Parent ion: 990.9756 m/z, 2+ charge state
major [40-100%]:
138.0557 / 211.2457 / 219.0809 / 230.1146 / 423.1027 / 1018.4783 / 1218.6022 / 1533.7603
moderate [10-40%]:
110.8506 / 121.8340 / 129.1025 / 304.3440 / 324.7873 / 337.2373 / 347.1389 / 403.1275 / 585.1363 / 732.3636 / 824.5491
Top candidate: AM[+15.9949]QTPFATVGTQPSAGSTGR (90%)
Modifications: oxidation on M2
Formula: C82H133N25O30S
Explained intensity: 37%
From protein: DUF4377 domain-containing protein (hslJ, Q0K7R5)
Residues: 140-159
Order taken from the database: A1-M2, P5-A7, T8-V9, G10-Q12, P13-R20
Ions assigned:
ion	m/z
b2+	219.0809
b3+	347.1389
y8+	732.3636
y11+	1018.4783
y13+	1218.6022
y16+	1533.7603

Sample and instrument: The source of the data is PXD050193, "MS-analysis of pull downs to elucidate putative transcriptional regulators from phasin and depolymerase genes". Sample source (organism): Cupriavidus necator H16. Protease used: trypsin. Mass spectrometer used: Q Exactive HF. The peak lists were processed by MaxQuant, which moves fragments of known charge to their 1+ m/z.